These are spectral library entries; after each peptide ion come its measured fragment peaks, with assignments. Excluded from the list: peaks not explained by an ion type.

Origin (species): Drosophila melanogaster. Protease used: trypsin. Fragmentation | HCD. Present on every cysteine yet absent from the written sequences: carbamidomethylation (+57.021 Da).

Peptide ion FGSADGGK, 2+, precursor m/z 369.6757
	120.081 = 1000 [immonium F]
	129.103 = 124 [y(1)-H2O]
	130.087 = 31 [y(1)-NH3]
	147.113 = 60 [y(1)]
	177.103 = 87 [a(2)]
	204.135 = 49 [y(2)]
	205.098 = 81 [b(2)]
	261.157 = 196 [y(3)]
	376.185 = 65 [y(4)]
	447.222 = 52 [y(5)]
	534.254 = 157 [y(6)]
	573.265 = 76 [y(7)-H2O]
	591.276 = 373 [y(7)]
Est. probability: 0.99

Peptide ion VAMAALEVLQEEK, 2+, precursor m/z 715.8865
	104.054 = 570 [immonium M]
	129.103 = 427 [y(1)-H2O]
	130.087 = 158 [y(1)-NH3]
	143.119 = 546 [a(2)]
	147.114 = 348 [y(1)]
	171.114 = 735 [b(2)]
	175.091 = 218 [int. AM-CO]
	201.125 = 207 [int. EV-CO]
	203.086 = 366 [int. AM]
	229.119 = 201 [int. EV]
	242.151 = 239 [int. LQ]
	243.135 = 151 [int. LE]
	274.123 = 542 [int. AMA]
	302.154 = 505 [b(3)]
	345.161 = 289 [int. AMAA]
	373.192 = 162 [b(4)]
	387.188 = 231 [y(3)-H2O]
	444.230 = 204 [b(5)]
	516.234 = 188 [y(4)-NH3]
	533.260 = 316 [y(4)]
	646.342 = 464 [y(5)]
	745.413 = 836 [y(6)]
	856.448 = 167 [y(7)-H2O]
	874.456 = 1000 [y(7)]
	987.541 = 855 [y(8)]
	1058.577 = 705 [y(9)]
	1129.616 = 577 [y(10)]
	1260.658 = 318 [y(11)]
Est. probability: 0.99

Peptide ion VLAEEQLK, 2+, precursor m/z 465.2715
	129.103 = 162 [y(1)-H2O]
	130.087 = 103 [y(1)-NH3]
	147.114 = 118 [y(1)]
	157.134 = 62 [int. LA-CO]
	185.129 = 41 [int. LA]
	185.166 = 777 [a(2)]
	201.088 = 88 [int. AE]
	213.161 = 255 [b(2)]
	258.110 = 64 [int. EQ]
	260.198 = 65 [y(2)]
	371.230 = 42 [y(3)-NH3]
	388.257 = 65 [y(3)]
	458.190 = 81 [int. AEEQ]
	499.288 = 39 [y(4)-H2O]
	517.298 = 113 [y(4)]
	646.343 = 180 [y(5)]
	717.381 = 1000 [y(6)]
	830.466 = 239 [y(7)]
Est. probability: 0.99